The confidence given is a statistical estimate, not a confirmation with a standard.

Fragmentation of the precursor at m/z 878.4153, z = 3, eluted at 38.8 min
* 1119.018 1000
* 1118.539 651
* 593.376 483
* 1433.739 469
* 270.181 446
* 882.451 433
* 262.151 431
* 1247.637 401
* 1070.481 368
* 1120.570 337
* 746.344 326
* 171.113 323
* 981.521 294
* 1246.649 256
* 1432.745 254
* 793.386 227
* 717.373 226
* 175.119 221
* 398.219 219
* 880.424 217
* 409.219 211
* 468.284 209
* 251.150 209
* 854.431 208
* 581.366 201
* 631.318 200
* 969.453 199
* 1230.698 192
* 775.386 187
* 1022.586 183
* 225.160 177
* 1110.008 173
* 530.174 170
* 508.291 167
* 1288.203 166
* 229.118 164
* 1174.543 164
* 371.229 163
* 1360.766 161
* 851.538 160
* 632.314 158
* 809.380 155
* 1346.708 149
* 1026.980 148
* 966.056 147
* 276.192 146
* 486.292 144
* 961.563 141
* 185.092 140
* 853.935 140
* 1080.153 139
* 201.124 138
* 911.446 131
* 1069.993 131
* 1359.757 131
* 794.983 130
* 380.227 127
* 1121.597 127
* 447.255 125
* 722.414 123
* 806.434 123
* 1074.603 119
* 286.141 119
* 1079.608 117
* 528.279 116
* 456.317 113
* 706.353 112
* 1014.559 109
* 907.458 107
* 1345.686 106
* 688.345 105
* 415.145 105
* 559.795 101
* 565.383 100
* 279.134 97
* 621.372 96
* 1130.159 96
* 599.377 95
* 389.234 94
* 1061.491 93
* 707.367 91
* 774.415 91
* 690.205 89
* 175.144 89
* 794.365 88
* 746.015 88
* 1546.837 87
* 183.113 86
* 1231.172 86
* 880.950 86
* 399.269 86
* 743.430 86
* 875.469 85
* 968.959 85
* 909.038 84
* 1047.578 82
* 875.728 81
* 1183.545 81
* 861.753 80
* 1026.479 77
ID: LGVEPSDDDC[Carbamidomethyl]ISVQHVC[Carbamidomethyl]TIVSFR
Match confidence: 0.99
Formula: C111H177N31O39S2 | Theoretical neutral mass: 2632.2261 Da | Intensity explained: 17% | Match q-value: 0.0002 | Order not fixed by the main ion series: L1-G2, E4-I11, S21-F22
Peak identities:
171.113	b2
175.119	y1
270.181	b3
409.219	y3
508.291	y4
559.795	y9(2+)
621.372	y5
722.414	y6
882.451	y7
981.521	y8
1246.649	y10
1345.686	y11
1432.745	y12

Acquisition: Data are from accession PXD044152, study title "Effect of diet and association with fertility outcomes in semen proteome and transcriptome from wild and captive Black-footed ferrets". Source organism: Mustela nigripes. Sample details: material: semen (pooled by diet group); method: C18 nanoLC 60 min, Orbitrap Exploris 480, data-dependent acquisition. Proteins were proteolysed with trypsin.